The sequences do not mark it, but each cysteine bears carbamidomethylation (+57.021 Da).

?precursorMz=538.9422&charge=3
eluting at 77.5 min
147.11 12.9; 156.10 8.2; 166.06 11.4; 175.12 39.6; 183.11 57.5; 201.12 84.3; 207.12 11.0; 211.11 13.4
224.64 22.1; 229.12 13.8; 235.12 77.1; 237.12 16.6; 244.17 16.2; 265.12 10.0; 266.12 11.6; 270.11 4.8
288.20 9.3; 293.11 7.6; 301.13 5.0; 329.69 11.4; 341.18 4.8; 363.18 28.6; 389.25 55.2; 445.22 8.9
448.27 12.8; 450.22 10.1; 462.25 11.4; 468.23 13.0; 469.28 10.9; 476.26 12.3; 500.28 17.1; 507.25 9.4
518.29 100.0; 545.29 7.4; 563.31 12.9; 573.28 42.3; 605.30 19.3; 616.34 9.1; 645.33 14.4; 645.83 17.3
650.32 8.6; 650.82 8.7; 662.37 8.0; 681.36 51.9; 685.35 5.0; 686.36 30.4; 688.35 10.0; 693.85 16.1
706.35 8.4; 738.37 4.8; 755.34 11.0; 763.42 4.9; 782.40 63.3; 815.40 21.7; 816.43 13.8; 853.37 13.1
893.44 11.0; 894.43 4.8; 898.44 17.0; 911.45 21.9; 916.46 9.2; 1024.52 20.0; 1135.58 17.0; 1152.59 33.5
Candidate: EVPHQIETYETLR (confidence 0.99)
Modifications: none | Matched intensity: 72% | Bonds covered: 11 of 12 | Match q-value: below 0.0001 | Protein's organism: Bdellovibrio bacteriovorus | Order not fixed by the main ion series: E1-V2
Peak labels:
y(1) 175.12
y(2) 288.20
y(3) 389.25
y(4) 518.29
y(5) 681.36
y(5)^2 341.18
y(6) 782.40
y(7) 911.45
y(8) 1024.52
y(9) 1152.59
y(10)^2 645.33
y(11)^2 693.85
b(2) 229.12
y(4)-18 500.28
y(7)-18 893.44
y(7)-17 894.43
b(2)-18 211.11
b(4)-18 445.22
b(5)-18 573.28
b(6)-18 686.36
b(7)-18 815.40
b(8)-18 916.46
a(2) 201.12
internal PH-28 207.12
internal PH 235.12
internal TY-28 237.12
internal TY 265.12
internal HQ 266.12
internal YE 293.11
internal PHQ 363.18
internal VPHQ 462.25
internal PHQI 476.26
internal PHQIE 605.30
internal PHQIET 706.35
y(10)^2 iso1 645.83

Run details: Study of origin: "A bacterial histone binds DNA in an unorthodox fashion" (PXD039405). Sample details: organism: Bdellovibrio bacteriovorus; material: cells; extract: whole cell extract; method: Q Exactive, HCD, 120 min gradient. Protein cleavage by trypsin. Fragmentation by HCD.